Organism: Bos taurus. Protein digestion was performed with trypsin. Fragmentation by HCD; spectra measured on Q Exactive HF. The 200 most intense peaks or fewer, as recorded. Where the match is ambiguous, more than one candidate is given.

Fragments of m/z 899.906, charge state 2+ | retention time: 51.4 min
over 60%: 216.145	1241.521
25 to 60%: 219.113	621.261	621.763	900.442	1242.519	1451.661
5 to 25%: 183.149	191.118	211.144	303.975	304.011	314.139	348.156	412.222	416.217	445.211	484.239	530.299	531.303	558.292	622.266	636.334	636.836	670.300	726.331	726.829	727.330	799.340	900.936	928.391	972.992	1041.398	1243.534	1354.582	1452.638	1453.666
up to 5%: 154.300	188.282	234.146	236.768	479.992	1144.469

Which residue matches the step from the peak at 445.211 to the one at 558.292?
A gap of 113.081 fits leucine or isoleucine (L/I), residue mass 113.084.

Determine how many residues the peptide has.
16 residues long.

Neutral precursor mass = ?
Result 1797.797 Da; calc: (m/z − 1.00728) × 2.

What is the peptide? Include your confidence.
FAEPLPSEEEGESYSK
Confidence: firm

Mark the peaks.
y(11) = 1241.521; y(11)^2+ = 621.261; y(11) isotope = 1242.519; b(2) = 219.113; y(11)^2+ isotope = 621.763; y(13) = 1451.661; int(PL-28) = 183.149; a(2) = 191.118; y(13)^2+ isotope = 726.829; y(13)^2+ = 726.331; a(5) = 530.299; b(3) = 348.156; b(5) = 558.292; int(PL) = 211.144; y(8) = 928.391; b(4) = 445.211; y(7) = 799.340; y(11)^2+ 2nd isotope = 622.266; y(4) = 484.239; y(6) = 670.300; a(5) isotope = 531.303; y(12) = 1354.582; y(13)^2+ 2nd isotope = 727.330; y(10) = 1144.469; y(2) = 234.146

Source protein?
Proenkephalin-A (PENK, P01211), residues 233 to 248.

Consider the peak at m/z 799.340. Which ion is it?
mz=799.340; ion=y(7); description=the last 7 residues (EGESYSK), charge 1+

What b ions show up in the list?
b2, b3, b4 and b5.

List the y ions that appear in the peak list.
y2, y4, y6, y7, y8, y10, y11, y12 and y13.